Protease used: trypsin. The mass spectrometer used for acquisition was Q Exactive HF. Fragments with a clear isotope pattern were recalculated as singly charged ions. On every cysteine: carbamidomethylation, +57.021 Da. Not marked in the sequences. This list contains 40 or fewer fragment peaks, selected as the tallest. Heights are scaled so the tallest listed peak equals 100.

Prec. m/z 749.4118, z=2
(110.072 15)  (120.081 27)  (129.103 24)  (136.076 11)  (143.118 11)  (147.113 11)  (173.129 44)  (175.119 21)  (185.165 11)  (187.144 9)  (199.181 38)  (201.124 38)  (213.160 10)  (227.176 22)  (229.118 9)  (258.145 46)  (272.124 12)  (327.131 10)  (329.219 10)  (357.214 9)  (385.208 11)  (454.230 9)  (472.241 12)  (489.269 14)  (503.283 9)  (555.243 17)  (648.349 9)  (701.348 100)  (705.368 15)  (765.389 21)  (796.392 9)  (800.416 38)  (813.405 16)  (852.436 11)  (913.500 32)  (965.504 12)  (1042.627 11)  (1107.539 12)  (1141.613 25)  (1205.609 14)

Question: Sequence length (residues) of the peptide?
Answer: 14 residues long.

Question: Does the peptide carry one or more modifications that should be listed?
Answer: No.

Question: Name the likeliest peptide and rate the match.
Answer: SLGVDIIVPDNLDK
Chance of being right: 99%
Other candidates: nothing close

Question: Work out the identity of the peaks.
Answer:
129.10: y1-H2O
147.11: y1
173.13: a2
185.17: IV-CO internal
199.18: II-CO internal
201.12: b2
213.16: IV internal
227.18: II internal
229.12: DI internal
258.15: b3
272.12: GVD internal
327.13: PDN internal
329.22: a4
357.21: b4
385.21: LGVD internal
454.23: b5-H2O
472.24: b5
489.27: y4
555.24: PDNLD internal
701.35: y6
800.42: y7
913.50: y8
1141.61: y10